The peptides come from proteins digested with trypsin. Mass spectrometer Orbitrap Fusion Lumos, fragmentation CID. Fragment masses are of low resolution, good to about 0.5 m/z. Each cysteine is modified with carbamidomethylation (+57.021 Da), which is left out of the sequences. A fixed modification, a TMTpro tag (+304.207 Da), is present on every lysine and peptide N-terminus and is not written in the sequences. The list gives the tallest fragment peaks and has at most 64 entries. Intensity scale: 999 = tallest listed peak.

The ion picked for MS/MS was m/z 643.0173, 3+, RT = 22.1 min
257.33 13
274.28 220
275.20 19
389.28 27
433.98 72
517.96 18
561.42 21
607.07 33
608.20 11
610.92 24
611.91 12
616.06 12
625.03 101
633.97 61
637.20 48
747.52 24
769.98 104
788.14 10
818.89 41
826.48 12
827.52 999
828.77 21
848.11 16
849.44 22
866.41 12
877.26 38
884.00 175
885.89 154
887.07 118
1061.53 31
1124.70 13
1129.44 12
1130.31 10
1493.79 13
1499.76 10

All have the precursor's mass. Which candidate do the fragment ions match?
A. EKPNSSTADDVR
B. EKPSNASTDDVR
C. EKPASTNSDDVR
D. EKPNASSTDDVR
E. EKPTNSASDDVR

It is C, EKPASTNSDDVR. Matched b and y ions: 10 for A, 10 for B, 13 for C, 10 for D and 10 for E.

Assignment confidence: confident
Fragment annotation:
- 274.28: y2
- 389.28: y3
- 1061.53: y10
- 1493.79: y11
- 747.52: y11++
- 433.98: b2++
- 561.42: b5++
- 769.98: b9++
- 827.52: b10++
- 877.26: b11++
- 849.44: b2-NH3
- 637.20: precursor-H2O+++